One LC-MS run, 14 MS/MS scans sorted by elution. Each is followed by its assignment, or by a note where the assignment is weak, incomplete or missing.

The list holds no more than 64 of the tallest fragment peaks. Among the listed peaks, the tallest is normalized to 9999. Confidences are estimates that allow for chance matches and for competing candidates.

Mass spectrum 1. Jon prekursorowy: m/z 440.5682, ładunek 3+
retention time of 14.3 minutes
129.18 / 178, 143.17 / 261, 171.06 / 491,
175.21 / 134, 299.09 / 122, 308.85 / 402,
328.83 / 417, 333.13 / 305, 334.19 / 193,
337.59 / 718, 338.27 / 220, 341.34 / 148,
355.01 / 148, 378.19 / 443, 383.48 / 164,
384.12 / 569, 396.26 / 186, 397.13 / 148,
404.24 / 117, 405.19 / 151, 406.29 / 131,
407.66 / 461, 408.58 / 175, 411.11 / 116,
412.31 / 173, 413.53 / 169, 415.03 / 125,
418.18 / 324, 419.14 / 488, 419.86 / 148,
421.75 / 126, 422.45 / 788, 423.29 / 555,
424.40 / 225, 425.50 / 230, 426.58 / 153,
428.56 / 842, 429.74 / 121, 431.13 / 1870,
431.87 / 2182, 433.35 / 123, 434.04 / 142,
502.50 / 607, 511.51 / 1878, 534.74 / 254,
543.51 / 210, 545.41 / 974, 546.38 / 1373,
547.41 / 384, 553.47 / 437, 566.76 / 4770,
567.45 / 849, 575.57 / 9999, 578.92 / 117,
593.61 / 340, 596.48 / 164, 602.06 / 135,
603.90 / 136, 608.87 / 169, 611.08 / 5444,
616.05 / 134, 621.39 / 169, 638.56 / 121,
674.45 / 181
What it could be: {"VAQEM[+15.9949]EVKIEK": 0.80}
Matched peaks: y5^2+ (308.85); b4 (428.56); b4 isotope (429.74); y8^2+ (511.51); y9-H2O^2+ (566.76); y9^2+ or b5 (575.57); y10^2+ (611.08)

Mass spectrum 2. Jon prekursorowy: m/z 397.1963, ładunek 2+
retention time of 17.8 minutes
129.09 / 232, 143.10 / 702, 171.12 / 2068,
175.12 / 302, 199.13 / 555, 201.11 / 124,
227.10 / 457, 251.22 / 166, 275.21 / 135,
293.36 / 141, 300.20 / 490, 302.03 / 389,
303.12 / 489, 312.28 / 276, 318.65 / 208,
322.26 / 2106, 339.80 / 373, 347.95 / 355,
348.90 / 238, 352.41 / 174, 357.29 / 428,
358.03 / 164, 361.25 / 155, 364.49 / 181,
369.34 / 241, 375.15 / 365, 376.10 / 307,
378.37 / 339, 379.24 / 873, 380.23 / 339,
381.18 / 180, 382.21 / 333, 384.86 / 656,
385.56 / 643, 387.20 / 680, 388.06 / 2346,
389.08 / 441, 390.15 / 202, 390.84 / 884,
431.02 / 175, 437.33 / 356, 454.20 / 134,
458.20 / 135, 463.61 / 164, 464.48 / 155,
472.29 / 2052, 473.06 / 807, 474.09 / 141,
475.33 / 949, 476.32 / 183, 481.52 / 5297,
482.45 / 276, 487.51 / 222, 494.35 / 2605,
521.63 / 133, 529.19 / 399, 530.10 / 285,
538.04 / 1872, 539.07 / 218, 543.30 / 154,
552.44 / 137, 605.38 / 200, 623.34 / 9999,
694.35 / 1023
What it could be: {"VAEGDFR": 0.99}
PTMs: none
Backbone bonds with an ion: 6 of 6
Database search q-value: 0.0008
Matched peaks: a2 (143.10); b2 (171.12); y1 (175.12); b3 (300.20); y2 (322.26); b4 (357.29); precursor-H2O^2+ (388.06); y3 (437.33); b5 (472.29); y4 (494.35); y5 (623.34); y6 (694.35)

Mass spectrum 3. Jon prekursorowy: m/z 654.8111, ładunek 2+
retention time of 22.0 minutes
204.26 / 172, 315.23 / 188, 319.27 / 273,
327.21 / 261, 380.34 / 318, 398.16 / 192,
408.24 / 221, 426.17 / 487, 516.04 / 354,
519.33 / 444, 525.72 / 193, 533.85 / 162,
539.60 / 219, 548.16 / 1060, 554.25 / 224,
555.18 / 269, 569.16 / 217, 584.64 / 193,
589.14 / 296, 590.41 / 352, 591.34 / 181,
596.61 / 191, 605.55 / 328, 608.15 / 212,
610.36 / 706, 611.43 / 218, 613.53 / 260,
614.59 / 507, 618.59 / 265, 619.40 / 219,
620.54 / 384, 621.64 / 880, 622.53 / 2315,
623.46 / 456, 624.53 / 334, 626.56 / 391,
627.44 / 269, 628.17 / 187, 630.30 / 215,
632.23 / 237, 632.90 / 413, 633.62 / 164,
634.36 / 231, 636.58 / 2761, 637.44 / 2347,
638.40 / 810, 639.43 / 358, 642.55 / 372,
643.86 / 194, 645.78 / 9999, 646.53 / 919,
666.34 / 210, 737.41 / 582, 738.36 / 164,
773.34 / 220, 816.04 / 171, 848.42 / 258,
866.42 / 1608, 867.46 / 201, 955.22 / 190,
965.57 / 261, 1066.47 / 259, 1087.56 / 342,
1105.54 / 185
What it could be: {"QNTVEAM[+15.9949]SLDGK": 0.99}
PTMs: oxidation on M7
Backbone bonds with an ion: 8 of 11
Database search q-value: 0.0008
Matched peaks: y2 (204.26); y3 (319.27); b3-NH3 (327.21); b4-NH3 (426.17); y5 (519.33); b5-H2O (554.25); b5-NH3 (555.18); precursor-H2O^2+ (645.78); y6 (666.34); y7 (737.41); y7 isotope (738.36); b7-NH3 (773.34); y8-H2O (848.42); y8 (866.42); y8 isotope (867.46); y9 (965.57); y10 (1066.47); b10-H2O (1087.56); b10 (1105.54)

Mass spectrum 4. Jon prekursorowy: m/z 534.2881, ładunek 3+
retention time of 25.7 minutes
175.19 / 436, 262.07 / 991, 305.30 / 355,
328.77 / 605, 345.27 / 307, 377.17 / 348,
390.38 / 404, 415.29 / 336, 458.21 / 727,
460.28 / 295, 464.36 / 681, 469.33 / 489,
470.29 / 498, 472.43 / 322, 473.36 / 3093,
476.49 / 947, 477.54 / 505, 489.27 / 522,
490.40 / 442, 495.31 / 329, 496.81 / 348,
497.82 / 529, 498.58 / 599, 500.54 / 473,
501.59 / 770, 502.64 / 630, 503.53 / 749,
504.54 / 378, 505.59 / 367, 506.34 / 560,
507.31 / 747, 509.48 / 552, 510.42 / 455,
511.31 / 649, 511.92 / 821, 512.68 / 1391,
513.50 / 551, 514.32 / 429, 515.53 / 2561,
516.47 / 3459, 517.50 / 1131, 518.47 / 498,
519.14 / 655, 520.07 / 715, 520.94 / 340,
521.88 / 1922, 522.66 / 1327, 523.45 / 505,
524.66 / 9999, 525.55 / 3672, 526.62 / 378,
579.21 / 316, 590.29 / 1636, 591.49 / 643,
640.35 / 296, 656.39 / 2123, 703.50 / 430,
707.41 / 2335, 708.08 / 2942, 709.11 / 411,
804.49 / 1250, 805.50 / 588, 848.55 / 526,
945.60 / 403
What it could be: {"RSVGQQPPTAPSTFK": 0.90}
PTMs: none
Backbone bonds with an ion: 4 of 14
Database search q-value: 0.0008
Matched peaks: y9^2+ (473.36); b9^2+ (476.49); b10^2+ (511.92); y5 (579.21); b6 (656.39); y8 (848.55); y9 (945.60)

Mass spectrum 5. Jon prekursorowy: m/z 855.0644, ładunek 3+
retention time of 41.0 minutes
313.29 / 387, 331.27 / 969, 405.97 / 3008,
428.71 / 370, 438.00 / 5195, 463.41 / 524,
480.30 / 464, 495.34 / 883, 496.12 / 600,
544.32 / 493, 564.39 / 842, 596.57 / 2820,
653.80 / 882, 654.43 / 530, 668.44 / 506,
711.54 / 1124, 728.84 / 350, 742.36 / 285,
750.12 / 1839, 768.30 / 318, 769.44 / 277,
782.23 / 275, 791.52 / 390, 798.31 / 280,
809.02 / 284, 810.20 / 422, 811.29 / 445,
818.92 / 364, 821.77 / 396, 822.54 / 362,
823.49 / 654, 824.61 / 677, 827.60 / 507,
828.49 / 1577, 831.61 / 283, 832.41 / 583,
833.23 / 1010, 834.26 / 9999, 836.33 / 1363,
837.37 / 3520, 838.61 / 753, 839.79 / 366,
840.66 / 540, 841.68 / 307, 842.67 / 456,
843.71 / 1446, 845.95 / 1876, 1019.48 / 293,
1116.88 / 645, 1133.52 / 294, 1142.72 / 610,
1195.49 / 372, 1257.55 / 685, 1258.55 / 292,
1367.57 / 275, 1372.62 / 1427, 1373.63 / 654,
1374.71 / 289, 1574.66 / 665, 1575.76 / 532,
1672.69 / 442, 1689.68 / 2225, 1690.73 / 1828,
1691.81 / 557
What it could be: {"NSDQIIVTRDDDSDDPIM[+15.9949]ADRR": 0.90}
PTMs: oxidation on M18
Backbone bonds with an ion: 7 of 21
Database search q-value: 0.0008
Matched peaks: y2 (331.27); y7^2+ (438.00); y8^2+ (495.34); y10^2+ (596.57); y11^2+ (653.80); y12^2+ (711.54); a7 (742.36); y19^3+ (750.12); b15-H2O^2+ (836.33); b20^2+ (1116.88); b11 (1257.55); b11 isotope (1258.55); b12 (1372.62); b12 isotope (1373.63); b14 (1574.66); b14 isotope (1575.76); b15-NH3 (1672.69); b15 (1689.68); b15 isotope (1690.73)

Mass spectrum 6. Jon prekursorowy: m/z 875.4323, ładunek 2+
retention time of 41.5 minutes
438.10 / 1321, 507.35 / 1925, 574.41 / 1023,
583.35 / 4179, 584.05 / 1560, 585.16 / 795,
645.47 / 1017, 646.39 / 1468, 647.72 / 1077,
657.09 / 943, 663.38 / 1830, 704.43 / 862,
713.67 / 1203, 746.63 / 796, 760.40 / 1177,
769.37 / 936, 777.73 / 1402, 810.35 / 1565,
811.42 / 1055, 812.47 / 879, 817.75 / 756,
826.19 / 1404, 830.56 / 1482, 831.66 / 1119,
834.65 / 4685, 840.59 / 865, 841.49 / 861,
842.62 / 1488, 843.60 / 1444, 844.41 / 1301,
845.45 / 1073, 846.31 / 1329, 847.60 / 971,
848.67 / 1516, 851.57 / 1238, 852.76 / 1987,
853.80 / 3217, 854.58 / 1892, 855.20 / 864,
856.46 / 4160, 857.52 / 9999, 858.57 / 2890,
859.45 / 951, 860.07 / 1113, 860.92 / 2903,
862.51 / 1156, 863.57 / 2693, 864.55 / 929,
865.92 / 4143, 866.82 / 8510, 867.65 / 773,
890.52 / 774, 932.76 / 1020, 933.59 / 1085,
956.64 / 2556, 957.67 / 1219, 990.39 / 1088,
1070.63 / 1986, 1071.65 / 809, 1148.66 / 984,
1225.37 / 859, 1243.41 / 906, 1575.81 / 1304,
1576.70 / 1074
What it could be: {"[+42.0106]-AVATAESQSAERGFQR": 0.90}
PTMs: acetylation on the N-terminus
Backbone bonds with an ion: 6 of 15
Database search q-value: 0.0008
Matched peaks: y4 (507.35); y10^2+ (583.35); y5-H2O (645.47); y5-NH3 (646.39); y5 (663.38); y14^2+ (769.37); y7 (863.57); y7 isotope (864.55); precursor-H2O^2+ (866.82); y8-NH3 (933.59); y10-NH3 (1148.66); b15 (1575.81); b15 isotope (1576.70)

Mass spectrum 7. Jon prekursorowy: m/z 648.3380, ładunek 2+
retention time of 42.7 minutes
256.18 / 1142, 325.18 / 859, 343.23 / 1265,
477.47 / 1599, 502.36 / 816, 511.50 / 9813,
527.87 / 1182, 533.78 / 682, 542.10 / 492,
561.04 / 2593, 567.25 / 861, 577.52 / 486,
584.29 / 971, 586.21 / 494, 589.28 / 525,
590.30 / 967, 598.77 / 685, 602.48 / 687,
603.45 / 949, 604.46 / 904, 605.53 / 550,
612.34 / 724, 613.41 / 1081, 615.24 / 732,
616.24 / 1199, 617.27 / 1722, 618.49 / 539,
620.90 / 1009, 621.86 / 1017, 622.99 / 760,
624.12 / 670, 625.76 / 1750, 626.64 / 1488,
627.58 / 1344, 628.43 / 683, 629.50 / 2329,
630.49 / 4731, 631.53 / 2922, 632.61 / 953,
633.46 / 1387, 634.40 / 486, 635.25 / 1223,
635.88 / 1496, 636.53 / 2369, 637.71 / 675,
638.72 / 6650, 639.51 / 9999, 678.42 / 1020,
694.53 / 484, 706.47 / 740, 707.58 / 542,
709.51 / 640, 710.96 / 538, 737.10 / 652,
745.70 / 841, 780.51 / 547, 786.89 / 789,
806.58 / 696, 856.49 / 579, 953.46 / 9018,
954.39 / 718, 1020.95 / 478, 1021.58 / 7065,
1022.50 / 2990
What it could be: {"AGLTPFAAAM[+15.9949]TTK": 0.99}
PTMs: oxidation on M10
Backbone bonds with an ion: 6 of 12
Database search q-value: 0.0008
Matched peaks: b4-H2O (325.18); b4 (343.23); y9^2+ (477.47); y10^2+ (527.87); y5 (567.25); y11^2+ (584.29); precursor-H2O^2+ (639.51); y7 (709.51); y8 (856.49); y9 (953.46); y9 isotope (954.39)

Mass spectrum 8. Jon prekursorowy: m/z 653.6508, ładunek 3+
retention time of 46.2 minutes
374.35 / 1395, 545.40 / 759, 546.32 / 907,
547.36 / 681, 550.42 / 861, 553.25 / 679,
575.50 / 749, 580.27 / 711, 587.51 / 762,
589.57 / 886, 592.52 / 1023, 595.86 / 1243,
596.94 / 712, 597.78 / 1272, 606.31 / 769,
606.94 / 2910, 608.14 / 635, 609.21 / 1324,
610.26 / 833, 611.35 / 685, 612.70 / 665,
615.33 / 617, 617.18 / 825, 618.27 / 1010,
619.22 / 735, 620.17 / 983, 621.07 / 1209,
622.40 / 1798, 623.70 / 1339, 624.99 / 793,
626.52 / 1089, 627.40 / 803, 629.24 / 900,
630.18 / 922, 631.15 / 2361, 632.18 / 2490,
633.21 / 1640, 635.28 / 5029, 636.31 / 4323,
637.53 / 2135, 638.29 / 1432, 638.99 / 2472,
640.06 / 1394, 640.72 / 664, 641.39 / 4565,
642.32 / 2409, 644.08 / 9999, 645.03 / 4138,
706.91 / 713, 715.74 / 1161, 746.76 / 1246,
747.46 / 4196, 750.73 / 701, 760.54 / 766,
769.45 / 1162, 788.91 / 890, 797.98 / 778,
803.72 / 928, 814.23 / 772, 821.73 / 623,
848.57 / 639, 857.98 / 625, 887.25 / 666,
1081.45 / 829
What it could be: {"ESDPKNIGEELPEVGM[+15.9949]AK": 0.90}
PTMs: oxidation on M16
Backbone bonds with an ion: 4 of 17
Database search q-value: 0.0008
Matched peaks: y7^2+ (374.35); b10^2+ (550.42); b11-H2O^2+ (597.78); b11^2+ (606.94); y7 (747.46); b14^2+ (769.45); b15-H2O^2+ (788.91); b15^2+ (797.98); b10-H2O (1081.45)

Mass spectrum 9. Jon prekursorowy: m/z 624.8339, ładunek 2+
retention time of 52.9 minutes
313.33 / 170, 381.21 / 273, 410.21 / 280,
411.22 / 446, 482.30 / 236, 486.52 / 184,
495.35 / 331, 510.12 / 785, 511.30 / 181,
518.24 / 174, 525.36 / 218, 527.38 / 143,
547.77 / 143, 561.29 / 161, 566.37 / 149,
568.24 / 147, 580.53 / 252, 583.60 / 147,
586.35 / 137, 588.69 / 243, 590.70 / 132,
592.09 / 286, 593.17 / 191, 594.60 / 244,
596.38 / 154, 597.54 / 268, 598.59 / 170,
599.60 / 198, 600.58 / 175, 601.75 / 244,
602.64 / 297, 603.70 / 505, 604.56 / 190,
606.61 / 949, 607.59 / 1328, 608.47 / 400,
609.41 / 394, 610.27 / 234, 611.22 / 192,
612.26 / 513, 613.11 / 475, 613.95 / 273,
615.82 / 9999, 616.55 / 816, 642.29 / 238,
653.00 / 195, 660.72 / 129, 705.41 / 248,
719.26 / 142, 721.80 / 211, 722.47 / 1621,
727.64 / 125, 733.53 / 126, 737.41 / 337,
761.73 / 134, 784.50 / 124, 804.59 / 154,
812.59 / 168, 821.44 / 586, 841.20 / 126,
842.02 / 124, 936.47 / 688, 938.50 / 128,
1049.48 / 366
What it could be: {"QAIDVNLNSFK": 0.99}
PTMs: none
Backbone bonds with an ion: 6 of 10
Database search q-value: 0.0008
Matched peaks: y3 (381.21); b4-H2O (410.21); y4 (495.35); b5-NH3 (510.12); b5-NH3 isotope (511.30); y9^2+ (525.36); precursor-H2O^2+ (615.82); y6-NH3 (705.41); y6 (722.47); b7-NH3 (737.41); y7 (821.44); y8 (936.47); y9 (1049.48)

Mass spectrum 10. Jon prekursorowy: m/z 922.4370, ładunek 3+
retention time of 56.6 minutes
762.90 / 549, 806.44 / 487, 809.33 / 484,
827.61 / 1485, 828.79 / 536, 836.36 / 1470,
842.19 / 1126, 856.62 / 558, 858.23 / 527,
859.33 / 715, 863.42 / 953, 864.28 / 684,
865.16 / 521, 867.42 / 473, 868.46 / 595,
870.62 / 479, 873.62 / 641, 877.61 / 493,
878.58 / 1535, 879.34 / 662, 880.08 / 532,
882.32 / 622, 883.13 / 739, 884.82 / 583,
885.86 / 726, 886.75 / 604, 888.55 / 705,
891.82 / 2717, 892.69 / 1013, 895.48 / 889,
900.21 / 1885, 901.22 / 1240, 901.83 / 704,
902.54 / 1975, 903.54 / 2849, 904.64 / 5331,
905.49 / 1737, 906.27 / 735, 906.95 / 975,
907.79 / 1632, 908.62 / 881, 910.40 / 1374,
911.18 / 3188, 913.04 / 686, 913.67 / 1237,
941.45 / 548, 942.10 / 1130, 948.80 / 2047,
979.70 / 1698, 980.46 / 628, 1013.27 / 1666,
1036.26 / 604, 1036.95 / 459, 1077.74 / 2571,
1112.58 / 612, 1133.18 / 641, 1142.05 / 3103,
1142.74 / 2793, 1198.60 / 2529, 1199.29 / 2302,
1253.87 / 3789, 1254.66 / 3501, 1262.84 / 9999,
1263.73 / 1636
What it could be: {"IQQLEEELEEEQSNSEM[+15.9949]LTDKAR": 0.90}
PTMs: oxidation on M17
Backbone bonds with an ion: 9 of 22
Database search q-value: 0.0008
Matched peaks: y13^2+ (762.90); y14^2+ (827.61); y15^2+ (891.82); y16^2+ (948.80); y17^2+ (1013.27); y18^2+ (1077.74); b9 (1112.58); y19^2+ (1142.05); y20^2+ (1198.60); y21^2+ (1262.84)

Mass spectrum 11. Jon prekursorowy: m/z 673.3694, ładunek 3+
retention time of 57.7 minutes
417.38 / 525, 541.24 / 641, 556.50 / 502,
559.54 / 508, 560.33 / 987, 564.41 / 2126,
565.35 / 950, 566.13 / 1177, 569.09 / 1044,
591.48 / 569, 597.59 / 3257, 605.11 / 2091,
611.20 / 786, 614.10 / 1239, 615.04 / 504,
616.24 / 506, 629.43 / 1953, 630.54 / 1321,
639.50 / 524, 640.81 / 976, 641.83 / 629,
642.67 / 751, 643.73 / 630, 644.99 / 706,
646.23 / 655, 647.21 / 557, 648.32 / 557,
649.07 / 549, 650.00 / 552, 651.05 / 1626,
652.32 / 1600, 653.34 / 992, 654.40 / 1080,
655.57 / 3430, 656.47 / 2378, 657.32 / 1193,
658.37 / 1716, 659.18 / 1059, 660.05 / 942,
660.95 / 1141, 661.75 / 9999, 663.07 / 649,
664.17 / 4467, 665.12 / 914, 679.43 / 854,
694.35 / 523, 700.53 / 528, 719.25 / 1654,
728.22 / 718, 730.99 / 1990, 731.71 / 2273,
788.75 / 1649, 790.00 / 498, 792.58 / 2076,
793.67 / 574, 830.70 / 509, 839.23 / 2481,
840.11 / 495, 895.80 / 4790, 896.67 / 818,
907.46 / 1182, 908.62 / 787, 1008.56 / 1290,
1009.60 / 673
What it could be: {"EVLTDKPVKTDIDFLER": 0.99}
PTMs: none
Backbone bonds with an ion: 11 of 16
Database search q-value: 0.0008
Matched peaks: y3 (417.38); b10^2+ (556.50); y4 (564.41); y4 isotope (565.35); y9^2+ (569.09); y15^3+ (597.59); b11-H2O^2+ (605.11); b11^2+ (614.10); y5 (679.43); y12^2+ (730.99); y13^2+ (788.75); y6 (792.58); y6 isotope (793.67); y14^2+ (839.23); y15^2+ (895.80); y7 (907.46); y7 isotope (908.62); y8 (1008.56); y8 isotope (1009.60)

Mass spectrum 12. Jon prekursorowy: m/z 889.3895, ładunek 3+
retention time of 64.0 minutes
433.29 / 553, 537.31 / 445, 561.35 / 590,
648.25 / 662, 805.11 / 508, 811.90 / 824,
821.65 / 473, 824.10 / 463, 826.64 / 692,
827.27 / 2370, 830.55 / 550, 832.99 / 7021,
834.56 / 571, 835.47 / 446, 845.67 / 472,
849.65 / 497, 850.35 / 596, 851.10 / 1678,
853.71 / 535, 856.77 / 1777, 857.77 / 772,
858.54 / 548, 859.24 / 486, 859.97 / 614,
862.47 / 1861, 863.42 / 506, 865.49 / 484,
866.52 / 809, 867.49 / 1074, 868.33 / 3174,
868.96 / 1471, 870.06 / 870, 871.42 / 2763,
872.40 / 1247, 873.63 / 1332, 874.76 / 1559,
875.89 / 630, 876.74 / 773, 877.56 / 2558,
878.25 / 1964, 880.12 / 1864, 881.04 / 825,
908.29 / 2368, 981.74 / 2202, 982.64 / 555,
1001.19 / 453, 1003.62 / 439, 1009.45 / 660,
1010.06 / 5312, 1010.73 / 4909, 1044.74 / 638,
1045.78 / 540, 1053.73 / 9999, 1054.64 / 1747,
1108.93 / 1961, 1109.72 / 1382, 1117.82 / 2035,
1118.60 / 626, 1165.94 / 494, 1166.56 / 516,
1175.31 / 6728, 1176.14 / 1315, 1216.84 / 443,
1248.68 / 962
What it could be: {"VAM[+15.9949]DQSGFDTFAEEIGATQDSM[+15.9949]KR": 0.90}
PTMs: oxidation on M3 and oxidation on M22
Backbone bonds with an ion: 11 of 23
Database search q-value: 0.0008
Matched peaks: y4 (537.31); b5 (561.35); b6 (648.25); y22^3+ (832.99); y15^2+ (850.35); y23^3+ (856.77); y16^2+ (908.29); y17^2+ (981.74); y9 (1009.45); y18^2+ (1010.06); y19^2+ (1053.73); y20^2+ (1117.82); y21^2+ (1175.31); y22^2+ (1248.68)

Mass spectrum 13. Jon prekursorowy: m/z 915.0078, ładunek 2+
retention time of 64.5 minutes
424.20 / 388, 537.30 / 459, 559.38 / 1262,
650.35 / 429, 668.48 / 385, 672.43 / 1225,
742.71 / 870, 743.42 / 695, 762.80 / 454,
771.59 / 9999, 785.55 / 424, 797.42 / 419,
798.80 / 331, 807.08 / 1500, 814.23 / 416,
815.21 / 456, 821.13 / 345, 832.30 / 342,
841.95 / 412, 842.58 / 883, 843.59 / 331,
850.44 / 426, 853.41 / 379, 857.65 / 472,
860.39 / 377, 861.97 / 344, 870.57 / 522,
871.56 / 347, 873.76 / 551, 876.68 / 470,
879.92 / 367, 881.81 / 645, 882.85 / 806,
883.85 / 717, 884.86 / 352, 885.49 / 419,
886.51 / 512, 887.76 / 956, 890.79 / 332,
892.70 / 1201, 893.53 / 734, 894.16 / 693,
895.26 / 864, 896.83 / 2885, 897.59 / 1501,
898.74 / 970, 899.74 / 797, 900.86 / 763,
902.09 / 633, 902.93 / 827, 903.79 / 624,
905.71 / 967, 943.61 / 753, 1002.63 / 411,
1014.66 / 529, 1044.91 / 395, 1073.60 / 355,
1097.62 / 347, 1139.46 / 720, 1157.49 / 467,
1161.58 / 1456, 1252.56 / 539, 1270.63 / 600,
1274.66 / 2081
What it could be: {"ESAPGIIM[+15.9949]ATGIIGQNLK": 0.90}
PTMs: oxidation on M8
Backbone bonds with an ion: 10 of 17
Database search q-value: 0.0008
Matched peaks: b5-H2O (424.20); b6-H2O (537.30); y5 (559.38); b7-H2O (650.35); b7 (668.48); y6 (672.43); y15^2+ (771.59); y7 (785.55); b8-H2O (797.42); y16^2+ (807.08); y8 (842.58); y8 isotope (843.59); b9 (886.51); y9 (943.61); y10 (1014.66); y11 (1161.58); b13 (1270.63); y12 (1274.66)

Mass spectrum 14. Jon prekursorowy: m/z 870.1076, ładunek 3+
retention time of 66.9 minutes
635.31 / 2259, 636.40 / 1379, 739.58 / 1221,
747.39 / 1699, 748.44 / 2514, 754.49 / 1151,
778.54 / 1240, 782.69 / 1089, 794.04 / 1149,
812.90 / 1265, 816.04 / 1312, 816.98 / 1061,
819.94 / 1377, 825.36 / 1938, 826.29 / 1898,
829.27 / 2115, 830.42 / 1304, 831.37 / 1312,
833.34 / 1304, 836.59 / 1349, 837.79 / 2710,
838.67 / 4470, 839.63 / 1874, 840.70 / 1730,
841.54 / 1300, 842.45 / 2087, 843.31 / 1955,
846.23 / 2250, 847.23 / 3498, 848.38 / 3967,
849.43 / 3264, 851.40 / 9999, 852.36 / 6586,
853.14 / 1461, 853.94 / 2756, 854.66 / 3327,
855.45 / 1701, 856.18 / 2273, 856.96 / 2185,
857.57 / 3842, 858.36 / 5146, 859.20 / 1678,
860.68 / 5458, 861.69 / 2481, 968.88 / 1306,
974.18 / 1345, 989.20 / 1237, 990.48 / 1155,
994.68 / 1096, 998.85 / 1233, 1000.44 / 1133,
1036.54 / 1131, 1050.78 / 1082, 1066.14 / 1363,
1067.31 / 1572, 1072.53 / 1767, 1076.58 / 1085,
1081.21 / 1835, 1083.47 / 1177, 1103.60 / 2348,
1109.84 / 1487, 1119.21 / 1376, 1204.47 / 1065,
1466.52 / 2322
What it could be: {"[-17.0265]-QGNSSTPTGVKTVPEAGSKGTPSGQPR": 0.50}
Matched peaks: y22^2+ or b23^2+ (1076.58)

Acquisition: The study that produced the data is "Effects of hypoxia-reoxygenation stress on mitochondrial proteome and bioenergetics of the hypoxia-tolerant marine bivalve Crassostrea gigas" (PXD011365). The sample analysed here came from Magallana gigas. The sample: material: gill mitochondria. Proteins were digested with trypsin. The spectra were recorded with CID fragmentation. Fragment tolerance: 0.5 m/z.